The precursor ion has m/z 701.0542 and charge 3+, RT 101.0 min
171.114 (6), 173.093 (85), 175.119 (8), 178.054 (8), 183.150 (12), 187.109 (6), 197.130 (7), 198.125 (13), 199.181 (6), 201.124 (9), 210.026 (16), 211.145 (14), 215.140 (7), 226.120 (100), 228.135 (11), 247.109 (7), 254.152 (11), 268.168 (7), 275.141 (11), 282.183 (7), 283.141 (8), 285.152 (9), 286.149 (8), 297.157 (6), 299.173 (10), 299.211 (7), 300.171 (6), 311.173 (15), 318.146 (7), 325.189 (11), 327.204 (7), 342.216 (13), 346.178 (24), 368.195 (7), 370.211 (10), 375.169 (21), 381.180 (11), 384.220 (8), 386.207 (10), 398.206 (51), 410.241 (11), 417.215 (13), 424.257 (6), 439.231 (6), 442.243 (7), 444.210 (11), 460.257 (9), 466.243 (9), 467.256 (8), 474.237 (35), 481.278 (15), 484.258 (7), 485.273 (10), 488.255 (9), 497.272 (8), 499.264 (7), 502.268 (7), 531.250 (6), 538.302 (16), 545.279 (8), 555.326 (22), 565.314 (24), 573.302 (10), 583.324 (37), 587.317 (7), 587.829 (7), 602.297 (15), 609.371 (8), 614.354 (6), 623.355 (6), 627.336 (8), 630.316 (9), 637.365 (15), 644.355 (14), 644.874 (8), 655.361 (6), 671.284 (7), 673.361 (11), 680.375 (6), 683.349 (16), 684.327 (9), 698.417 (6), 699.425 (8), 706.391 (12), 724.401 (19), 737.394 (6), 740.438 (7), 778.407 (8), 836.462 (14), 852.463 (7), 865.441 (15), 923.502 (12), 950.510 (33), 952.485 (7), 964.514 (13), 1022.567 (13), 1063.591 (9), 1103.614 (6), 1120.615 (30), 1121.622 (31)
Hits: {"AGAGLGGVPGVGGLGVSAGAVVPQPG": "99%"}
Mods: none; Calculated mass: 2100.1328 Da; Precursor error: +3.8 ppm; Explained intensity: 43%; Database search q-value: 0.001; Protein match: Elastin (ELN, P15502); Protein positions: 108-133; Protein's organism: Homo sapiens; Cleavage: one end was not made by the enzyme
Peak labels: 173.09 [y2+], 228.14 [int. GLG], 254.15 [int. GVP], 283.14 [y3-H2O+], 299.17 [int. GAGL], 311.17 [int. GGVP], 325.19 [int. VPQ], 327.20 [int. LGGV], 342.22 [a5+], 368.20 [int. PGVGG], 370.21 [b5+], 381.18 [y4-NH3+], 398.21 [y4+], 424.26 [int. VVPQ], 466.24 [b7-H2O+], 481.28 [int. PGVGGL], 484.26 [b7+], 497.27 [y5+], 555.33 [a8+], 565.31 [b8-H2O+], 583.32 [b8+], 680.38 [b9+], 724.40 [y8+], 737.39 [b10+], 778.41 [y9-NH3+], 836.46 [b11+], 865.44 [y10-NH3+], 950.51 [b13+], 964.51 [y11-NH3+], 1063.59 [b14+], 1120.62 [b15+], 1121.62 [b15+ M+1]

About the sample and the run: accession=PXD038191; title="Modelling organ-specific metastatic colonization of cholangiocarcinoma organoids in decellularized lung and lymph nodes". Species: Homo sapiens. Conditions of this sample: material: decellularized lung tissue. Enzyme used for proteolysis: trypsin. The instrument in this experiment was Orbitrap Fusion Lumos; ions were fragmented by HCD.